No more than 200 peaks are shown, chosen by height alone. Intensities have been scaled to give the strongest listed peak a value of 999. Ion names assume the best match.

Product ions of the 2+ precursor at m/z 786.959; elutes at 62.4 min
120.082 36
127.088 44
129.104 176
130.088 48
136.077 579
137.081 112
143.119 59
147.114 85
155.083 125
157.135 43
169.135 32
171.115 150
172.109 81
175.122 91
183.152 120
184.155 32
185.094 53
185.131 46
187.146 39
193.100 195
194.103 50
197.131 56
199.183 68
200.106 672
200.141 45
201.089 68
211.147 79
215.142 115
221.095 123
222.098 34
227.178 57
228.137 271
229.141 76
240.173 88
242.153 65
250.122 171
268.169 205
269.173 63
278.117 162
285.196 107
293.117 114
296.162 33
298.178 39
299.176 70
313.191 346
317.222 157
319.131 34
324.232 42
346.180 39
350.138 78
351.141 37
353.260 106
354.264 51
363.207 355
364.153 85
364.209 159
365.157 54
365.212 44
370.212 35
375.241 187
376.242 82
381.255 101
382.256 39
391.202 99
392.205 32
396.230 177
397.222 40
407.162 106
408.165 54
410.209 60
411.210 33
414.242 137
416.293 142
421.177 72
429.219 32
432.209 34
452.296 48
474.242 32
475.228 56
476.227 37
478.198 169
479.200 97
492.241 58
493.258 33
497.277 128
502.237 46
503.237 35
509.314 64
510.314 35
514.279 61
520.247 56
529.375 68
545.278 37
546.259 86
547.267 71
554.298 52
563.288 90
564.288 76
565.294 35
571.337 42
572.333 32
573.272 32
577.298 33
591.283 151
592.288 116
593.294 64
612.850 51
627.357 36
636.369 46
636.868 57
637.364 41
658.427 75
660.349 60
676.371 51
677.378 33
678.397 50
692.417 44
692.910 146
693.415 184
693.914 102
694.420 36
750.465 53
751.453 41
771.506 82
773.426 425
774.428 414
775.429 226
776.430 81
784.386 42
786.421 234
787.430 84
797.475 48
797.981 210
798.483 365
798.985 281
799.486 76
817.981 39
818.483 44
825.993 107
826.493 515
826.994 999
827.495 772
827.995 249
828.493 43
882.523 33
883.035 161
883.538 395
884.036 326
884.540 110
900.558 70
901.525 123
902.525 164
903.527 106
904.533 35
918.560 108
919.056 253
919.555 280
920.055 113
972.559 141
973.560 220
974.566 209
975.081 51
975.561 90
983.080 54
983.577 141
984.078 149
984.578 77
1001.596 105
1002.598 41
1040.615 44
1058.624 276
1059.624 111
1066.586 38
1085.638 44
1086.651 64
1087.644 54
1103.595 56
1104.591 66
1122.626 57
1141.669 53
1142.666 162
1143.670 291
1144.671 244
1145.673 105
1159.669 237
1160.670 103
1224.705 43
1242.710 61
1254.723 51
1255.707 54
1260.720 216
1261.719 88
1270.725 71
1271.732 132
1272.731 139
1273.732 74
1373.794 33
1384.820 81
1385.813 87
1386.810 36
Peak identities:
y1-H2O	129.104
y1-NH3	130.088
y1	147.114
a2	172.109
b2	200.106
a3	285.196
b3	313.191
y3	317.222
b4-H2O	396.230
b4	414.242
y4	416.293
b5-H2O	497.277
y5	529.375
b6-H2O	554.298
y11-H2O^2+	571.337
y6	658.427
y13-H2O^2+	678.397
y7	771.506
b8-H2O	784.386
y8	900.558
y9-H2O	983.577
y9-H2O iso1	984.578
y9	1001.596
y9 iso1	1002.598
y10-H2O	1040.615
y10	1058.624
y10 iso1	1059.624
y11-H2O	1141.669
y11	1159.669
y11 iso1	1160.670
y12-H2O	1242.710
y12	1260.720
y12 iso1	1261.719
y13	1373.794
Suggested sequence: (+43.01)-GVLTTGTEIEIVGLK
Confidence: good
Mods: carbamylation on the N-terminus | Theoretical neutral mass: 1571.8770 Da | Bonds covered: 12 of 14 | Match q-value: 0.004 | Order not fixed by the main ion series: G1-V2, G13-L14

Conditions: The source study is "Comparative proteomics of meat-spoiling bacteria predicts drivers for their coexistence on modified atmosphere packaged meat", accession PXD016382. Experimental condition: material: bacterial cells; medium: meat simulation medium; time: exponential growth phase. The enzyme used for digestion was trypsin. Mass spectrometer: Q Exactive HF-X. Fragmentation method: HCD.